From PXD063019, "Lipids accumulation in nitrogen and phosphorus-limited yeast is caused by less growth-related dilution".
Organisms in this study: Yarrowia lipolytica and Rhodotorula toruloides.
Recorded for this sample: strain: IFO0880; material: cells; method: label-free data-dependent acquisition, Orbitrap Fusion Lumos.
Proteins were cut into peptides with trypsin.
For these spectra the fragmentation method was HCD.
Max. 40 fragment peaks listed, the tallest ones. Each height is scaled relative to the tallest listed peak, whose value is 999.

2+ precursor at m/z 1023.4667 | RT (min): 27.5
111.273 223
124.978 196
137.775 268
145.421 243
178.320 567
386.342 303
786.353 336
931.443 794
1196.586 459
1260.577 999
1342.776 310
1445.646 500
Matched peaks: 786.353 -> b8, 931.443 -> y7, 1196.586 -> y10-CH4SO, 1260.577 -> y10, 1445.646 -> y12
Peptide call: QAMAAQGQPMTPQQM[Oxidation]QQR (confidence 60%)
Observed mass: 2044.919 Da